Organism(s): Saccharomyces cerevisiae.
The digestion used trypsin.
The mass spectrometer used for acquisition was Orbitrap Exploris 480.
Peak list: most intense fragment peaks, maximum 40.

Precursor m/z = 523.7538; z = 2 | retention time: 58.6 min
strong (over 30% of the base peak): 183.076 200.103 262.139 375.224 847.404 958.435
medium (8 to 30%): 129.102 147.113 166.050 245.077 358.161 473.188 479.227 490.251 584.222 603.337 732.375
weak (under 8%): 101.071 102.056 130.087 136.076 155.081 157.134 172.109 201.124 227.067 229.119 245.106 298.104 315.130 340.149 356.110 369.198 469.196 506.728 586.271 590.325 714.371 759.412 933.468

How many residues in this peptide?
Length: 9 residues.

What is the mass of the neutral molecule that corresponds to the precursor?
Multiplying (m/z − 1.00728) by 2 gives a neutral mass of 1045.493 Da.

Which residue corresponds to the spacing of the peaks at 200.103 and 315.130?
The gap equals 115.027 and corresponds to aspartate (D), which has a residue mass of 115.027.

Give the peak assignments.
101.07 [Imm-Q] | 102.06 [Imm-E] | 129.10 [y1-18] | 130.09 [y1-17] | 147.11 [y1] | 172.11 [a2] | 183.08 [b2-17] | 200.10 [b2] | 201.12 [int. LD-28] | 227.07 [int. DE-18] | 229.12 [int. LD] | 245.08 [int. DE] | 262.14 [y2] | 298.10 [b3-17] | 315.13 [b3] | 340.15 [int. DEL-18] | 358.16 [int. DEL] | 375.22 [y3] | 473.19 [int. DELD] | 479.23 [y8-18^2+] | 490.25 [y4] | 603.34 [y5] | 714.37 [y6-18] | 732.38 [y6] | 847.40 [y7] | 958.44 [y8-17]

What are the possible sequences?
AQDELDIDK
Chance of being right: 99%
Other possibilities: n/a

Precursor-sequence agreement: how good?
Calculated m/z: 523.7537; error: +0.3 ppm.

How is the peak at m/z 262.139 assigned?
The ion at m/z 262.139 is y2, corresponding to the last 2 residues (DK), charge 1+.

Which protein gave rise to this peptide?
Mitochondrial inner membrane m-AAA protease component YTA12 (YTA12, P40341), residues 269 to 277.

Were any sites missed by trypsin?
None were missed.